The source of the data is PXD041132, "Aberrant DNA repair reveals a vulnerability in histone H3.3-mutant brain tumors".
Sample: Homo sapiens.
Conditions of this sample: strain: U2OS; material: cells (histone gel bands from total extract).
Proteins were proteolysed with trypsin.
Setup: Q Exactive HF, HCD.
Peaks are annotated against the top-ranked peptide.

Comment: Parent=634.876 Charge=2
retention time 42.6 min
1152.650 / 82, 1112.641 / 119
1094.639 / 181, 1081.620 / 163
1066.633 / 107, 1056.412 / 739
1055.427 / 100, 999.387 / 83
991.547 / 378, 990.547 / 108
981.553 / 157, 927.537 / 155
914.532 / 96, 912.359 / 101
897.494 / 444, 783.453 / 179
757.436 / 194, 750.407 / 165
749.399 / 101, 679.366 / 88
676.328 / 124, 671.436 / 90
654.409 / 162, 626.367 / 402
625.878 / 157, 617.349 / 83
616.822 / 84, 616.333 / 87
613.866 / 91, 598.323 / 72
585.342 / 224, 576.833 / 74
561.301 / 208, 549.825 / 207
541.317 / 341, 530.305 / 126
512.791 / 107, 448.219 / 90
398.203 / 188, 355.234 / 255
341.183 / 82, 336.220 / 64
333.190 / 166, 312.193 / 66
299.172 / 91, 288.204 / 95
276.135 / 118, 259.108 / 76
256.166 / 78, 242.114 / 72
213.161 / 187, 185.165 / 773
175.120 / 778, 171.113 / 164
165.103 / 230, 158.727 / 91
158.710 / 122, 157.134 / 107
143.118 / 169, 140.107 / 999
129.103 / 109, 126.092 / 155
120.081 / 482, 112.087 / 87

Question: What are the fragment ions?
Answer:
  175.120 y1
  288.204 y2
  671.436 y5
  336.220 y5++
  549.825 y8++
  585.342 y9++
  171.113 b2
  355.234 b3
  598.323 b5
  981.553 b8
  1094.639 b9
  541.317 y4-NH3
  654.409 y5-NH3
  783.453 y6-NH3
  897.494 y7-NH3
  1081.620 y8-NH3
  1152.650 y9-NH3
  576.833 y9-NH3++
  143.118 a2
  1066.633 a9
  625.878 precursor-H2O++
  626.367 precursor-NH3++
  112.087 Imm-R-NH3

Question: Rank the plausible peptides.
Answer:
  VAK[Propionyl]NELNRLR (prob. 0.90)

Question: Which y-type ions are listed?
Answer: y1, y2, y5, y8 and y9.

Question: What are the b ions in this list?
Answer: b2, b3, b5, b8 and b9.